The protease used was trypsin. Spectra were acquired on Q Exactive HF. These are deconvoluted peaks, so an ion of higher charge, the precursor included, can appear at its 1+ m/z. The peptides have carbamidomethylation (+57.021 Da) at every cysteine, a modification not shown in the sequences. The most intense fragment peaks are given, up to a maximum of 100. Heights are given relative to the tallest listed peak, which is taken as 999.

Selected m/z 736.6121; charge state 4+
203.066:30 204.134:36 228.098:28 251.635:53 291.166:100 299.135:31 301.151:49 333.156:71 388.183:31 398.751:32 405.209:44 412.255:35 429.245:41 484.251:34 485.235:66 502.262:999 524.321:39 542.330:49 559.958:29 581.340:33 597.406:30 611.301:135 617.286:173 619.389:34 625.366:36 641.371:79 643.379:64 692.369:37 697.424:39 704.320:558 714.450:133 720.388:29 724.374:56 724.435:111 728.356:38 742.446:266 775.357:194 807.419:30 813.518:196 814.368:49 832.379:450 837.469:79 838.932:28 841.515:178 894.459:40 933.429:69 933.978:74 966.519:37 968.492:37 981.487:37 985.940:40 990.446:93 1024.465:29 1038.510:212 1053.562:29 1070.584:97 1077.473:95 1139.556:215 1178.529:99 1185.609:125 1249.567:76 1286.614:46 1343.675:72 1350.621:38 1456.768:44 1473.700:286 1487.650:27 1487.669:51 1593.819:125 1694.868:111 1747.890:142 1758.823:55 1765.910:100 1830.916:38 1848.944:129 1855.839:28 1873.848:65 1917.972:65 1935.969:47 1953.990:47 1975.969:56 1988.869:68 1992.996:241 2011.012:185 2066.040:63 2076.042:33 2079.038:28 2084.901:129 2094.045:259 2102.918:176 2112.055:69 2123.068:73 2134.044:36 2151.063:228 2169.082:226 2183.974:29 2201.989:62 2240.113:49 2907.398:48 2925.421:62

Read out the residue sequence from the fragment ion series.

The uncharged mass of the precursor at m/z 736.6121 (4+) is 2942.419 Da.

y ions read from the C-terminal end; the starting point is water plus a proton (19.018):
y2 204.134: +185.116 = a gap (could be G + K, in either order)
y3 291.166: +87.032 = S
y4 405.209: +114.043 = N
y5 502.262: +97.053 = P
y6 617.286: +115.024 = D
y7 704.320: +87.034 = S
y8 775.357: +71.037 = A
y9 832.379: +57.022 = G
y10 933.429: +101.050 = T
y11 990.446: +57.017 = G
y12 1077.473: +87.027 = S
y13 1178.529: +101.056 = T
y14 1249.567: +71.038 = A
y15 1350.621: +101.054 = T
y16 1487.669: +137.048 = H
y ion 1758.823: +271.154 = an open gap
y ion 1873.848: +115.025 = D
y ion 1988.869: +115.021 = D
y ion 2102.918: +114.049 = N
y ion 2201.989: +99.071 = V
Intact peptide (MH+) less the final y ion: 741.44 = an open gap

b series, reading in from the N-terminus, initial value a proton (1.007):
b ion 301.151: +300.144 = an open gap
b ion 429.245: +128.094 = K
b ion 542.330: +113.085 = L/I
b ion 643.379: +101.049 = T
b ion 742.446: +99.067 = V
b ion 841.515: +99.069 = V
b ion 1070.584: +229.069 = a gap (could be D + N, in either order)
b ion 1185.609: +115.025 = D
b ion 1343.675: +158.066 = a gap (could be A + S, or G + T, in either order)
b ion 1456.768: +113.093 = L/I
b ion 1593.819: +137.051 = H
b ion 1694.868: +101.049 = T
b ion 1765.910: +71.042 = A
b ion 1953.990: +188.080 = a gap (could be G + M, or S + T, in either order)
b ion 2011.012: +57.022 = G
b ion 2112.055: +101.043 = T
b ion 2169.082: +57.027 = G
b ion 2240.113: +71.031 = A

Result: (300.144 Da)KLTVVNDD(158.066 Da)LHTATSGTGASDPNS(185.116 Da), incomplete where a mass is shown. Mass does not tell L from I, so L stands for either.

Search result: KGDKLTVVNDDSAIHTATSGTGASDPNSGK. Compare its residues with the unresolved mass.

Gap 300.144 -> KGD (300.143)
Gap 158.066 -> SA (158.069)
Gap 185.116 -> GK (185.116)
Total: 2942.422 Da calculated, 2942.419 Da from the precursor.

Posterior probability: 0.99
Fragment ions: int DS = 203.066; y2 = 204.134; y5 2+ = 251.635; y3 = 291.166; int PNS = 299.135; b3 = 301.151; y8 2+ = 388.183; y4 = 405.209; b8-H2O 2+ = 412.255; b4 = 429.245; y5-H2O = 484.251; y5-NH3 = 485.235; y5 = 502.262; b5-H2O = 524.321; b5 = 542.330; y6 = 617.286; b6-H2O = 625.366; b6 = 643.379; y7 = 704.320; a7 = 714.450; b7-H2O = 724.435; b7 = 742.446; y8 = 775.357; a8 = 813.518; y9-H2O = 814.368; y9 = 832.379; b16-H2O 2+ = 838.932; b8 = 841.515; y10 = 933.429; b18 2+ = 933.978; b19-H2O 2+ = 968.492; y21-H2O 2+ = 985.940; y11 = 990.446; b10-NH3 = 1053.562; b10 = 1070.584; y12 = 1077.473; y13 = 1178.529; b11 = 1185.609; y14 = 1249.567; b13 = 1343.675; y15 = 1350.621; b14 = 1456.768; y16 = 1487.669; b15 = 1593.819; b16 = 1694.868; b17-H2O = 1747.890; y19 = 1758.823; b17 = 1765.910; b18-H2O = 1848.944; y20-H2O = 1855.839; y20 = 1873.848; b19-H2O = 1935.969; b19 = 1953.990; y21 = 1988.869; b20-H2O = 1992.996; b20 = 2011.012; y22-H2O = 2084.901; b21-H2O = 2094.045; y22 = 2102.918; b21 = 2112.055; b22-H2O = 2151.063; b22 = 2169.082; y23-H2O = 2183.974; y23 = 2201.989; b23 = 2240.113